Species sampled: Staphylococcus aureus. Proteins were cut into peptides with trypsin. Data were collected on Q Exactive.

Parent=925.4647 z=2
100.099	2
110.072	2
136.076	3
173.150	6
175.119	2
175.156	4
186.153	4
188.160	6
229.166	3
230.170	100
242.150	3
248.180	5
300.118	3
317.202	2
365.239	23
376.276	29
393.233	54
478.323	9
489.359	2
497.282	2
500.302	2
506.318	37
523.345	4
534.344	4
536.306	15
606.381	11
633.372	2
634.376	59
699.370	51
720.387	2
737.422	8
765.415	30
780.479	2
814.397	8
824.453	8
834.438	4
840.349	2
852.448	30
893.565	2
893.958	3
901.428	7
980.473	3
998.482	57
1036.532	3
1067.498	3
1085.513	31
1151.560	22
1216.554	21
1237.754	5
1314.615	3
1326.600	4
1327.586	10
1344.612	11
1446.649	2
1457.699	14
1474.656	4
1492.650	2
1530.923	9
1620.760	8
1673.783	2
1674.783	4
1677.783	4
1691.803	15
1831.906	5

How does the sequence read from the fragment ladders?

At charge 2+, a precursor m/z of 925.4647 gives a neutral mass of 1848.915 Da.

y ions in order from the C-terminus, measured from water plus a proton (19.018):
y1 376.276: +357.258 = K(+229.16)
y2 536.306: +160.030 = C(+57.02)
y3 699.370: +163.064 = Y
y4 814.397: +115.027 = D
y5 901.428: +87.031 = S
y6 998.482: +97.054 = P
y7 1085.513: +87.031 = S
y8 1216.554: +131.041 = M
y9 1344.612: +128.058 = Q
y10 1457.699: +113.087 = L/I
How far from the last y ion to MH+? 392.22 = Y with the terminal +229.16

Beginning at a proton (1.007), read the b ions from the N-terminus:
b1 393.233: +392.226 = Y with the terminal +229.16
b2 506.318: +113.085 = L/I
b3 634.376: +128.058 = Q
b4 765.415: +131.039 = M
b5 852.448: +87.033 = S
b7 1036.532: +184.084 = a gap consistent with P + S
b8 1151.560: +115.028 = D
b9 1314.615: +163.055 = Y
b10 1474.656: +160.041 = C(+57.02)
Delta mass, final b ion to full peptide (MH+ minus water): 357.26 = K(+229.16)

The peptide comes out as (tmt)-YLQMSPSDYC(cam)K(tmt), calculated mass 1848.916 Da. The masses do not tell L from I, so that choice is not read from the ladders.

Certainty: 0.99
Annotation:
230.170 tag ion
634.376 b3
998.482 y6
393.233 b1
699.370 y3
506.318 b2
1085.513 y7
765.415 b4
852.448 b5
376.276 y1
365.239 a1
1151.560 b8
1216.554 y8
536.306 y2
1457.699 y10
606.381 a3
1344.612 y9
1327.586 y9-17
478.323 a2
737.422 a4
824.453 a5
814.397 y4
901.428 y5
834.438 b5-18
1474.656 b10
1326.600 y9-18
980.473 y6-18
136.076 immonium Y
300.118 int. PSD
1036.532 b7
242.150 int. LQ
1314.615 b9
1067.498 y7-18
1446.649 a10